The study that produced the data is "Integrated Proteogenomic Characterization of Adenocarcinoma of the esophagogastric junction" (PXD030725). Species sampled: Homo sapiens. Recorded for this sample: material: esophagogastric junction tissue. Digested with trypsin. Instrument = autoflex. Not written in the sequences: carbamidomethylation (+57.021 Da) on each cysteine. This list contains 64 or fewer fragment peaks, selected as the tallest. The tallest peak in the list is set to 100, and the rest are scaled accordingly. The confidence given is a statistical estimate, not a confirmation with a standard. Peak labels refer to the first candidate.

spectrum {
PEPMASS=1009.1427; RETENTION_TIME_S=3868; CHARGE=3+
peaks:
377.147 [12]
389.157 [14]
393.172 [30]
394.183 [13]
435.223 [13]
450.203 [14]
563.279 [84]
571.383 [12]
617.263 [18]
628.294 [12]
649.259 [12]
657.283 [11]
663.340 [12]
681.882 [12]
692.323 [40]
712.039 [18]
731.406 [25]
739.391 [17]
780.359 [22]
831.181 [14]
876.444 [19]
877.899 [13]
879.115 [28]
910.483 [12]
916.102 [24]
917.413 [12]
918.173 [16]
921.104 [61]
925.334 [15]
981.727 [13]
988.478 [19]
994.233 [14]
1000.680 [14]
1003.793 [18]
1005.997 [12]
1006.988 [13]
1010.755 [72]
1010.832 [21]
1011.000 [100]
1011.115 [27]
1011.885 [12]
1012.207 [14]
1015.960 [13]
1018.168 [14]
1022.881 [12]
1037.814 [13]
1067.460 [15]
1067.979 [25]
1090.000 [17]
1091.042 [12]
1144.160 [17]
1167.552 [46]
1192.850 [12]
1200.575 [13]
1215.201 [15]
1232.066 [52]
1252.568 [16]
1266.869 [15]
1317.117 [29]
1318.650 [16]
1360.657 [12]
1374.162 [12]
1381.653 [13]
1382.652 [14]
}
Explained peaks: 617.263 = y5, 1167.552 = y20²⁺, 1232.066 = y21²⁺ +E, 1317.117 = y23²⁺ +GL, 921.104 = y24³⁺ +Q, 393.172 = b3 +TYQ, 450.203 = b4 +G, 563.279 = b5 +L, 692.323 = b6 +E, 1200.575 = y11-NH3
Match: TYQGLESLEEVCVYHSGVPIFHEGM(ox)K 0.60